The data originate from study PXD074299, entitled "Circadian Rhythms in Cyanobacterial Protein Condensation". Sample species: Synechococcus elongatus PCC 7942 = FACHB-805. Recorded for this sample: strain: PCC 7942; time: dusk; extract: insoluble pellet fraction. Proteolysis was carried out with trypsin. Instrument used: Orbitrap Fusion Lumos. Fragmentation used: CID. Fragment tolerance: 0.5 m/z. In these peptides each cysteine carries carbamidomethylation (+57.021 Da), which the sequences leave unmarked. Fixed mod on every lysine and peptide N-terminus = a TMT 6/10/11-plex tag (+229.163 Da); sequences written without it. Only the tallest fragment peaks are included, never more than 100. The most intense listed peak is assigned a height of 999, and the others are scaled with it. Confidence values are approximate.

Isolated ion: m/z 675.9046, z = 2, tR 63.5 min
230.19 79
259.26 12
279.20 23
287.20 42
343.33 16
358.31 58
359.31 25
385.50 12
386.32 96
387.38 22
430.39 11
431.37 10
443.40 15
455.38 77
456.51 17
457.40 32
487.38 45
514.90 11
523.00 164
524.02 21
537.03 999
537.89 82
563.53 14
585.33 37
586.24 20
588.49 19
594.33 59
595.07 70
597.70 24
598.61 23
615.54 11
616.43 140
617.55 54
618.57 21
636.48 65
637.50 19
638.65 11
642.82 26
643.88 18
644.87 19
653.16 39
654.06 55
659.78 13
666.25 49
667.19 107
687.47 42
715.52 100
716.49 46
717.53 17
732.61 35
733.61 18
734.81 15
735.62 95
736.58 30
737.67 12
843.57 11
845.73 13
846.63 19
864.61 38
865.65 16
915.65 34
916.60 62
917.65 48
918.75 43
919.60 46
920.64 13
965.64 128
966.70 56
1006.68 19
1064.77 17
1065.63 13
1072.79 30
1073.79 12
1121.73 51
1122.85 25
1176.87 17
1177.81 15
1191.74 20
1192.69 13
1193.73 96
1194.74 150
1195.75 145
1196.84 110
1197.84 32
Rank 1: GVTEVKPY (high)
Molecular formula: C57[13C]8H105N11[15N]2O17 | Theoretical neutral mass: 1349.7960 Da | Precursor error: -1.0 ppm | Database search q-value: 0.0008 | Measured neutral mass: 1349.795 Da
Peak annotations: 537.03 (b6 2+); 616.43 (b4); 965.64 (y6); 667.19 (precursor-H2O 2+); 715.52 (b5); 386.32 (b2); 735.62 (y4); 636.48 (y3); 358.31 (a2); 966.70 (y6 M+1); 617.55 (b4 M+1); 716.49 (b5 M+1); 487.38 (b3); 287.20 (b1); 687.47 (a5); 864.61 (y5); 1072.79 (b6); 736.58 (y4 M+1); 279.20 (y2); 387.38 (b2 M+1); 637.50 (y3 M+1); 865.65 (y5 M+1); 1073.79 (b6 M+1)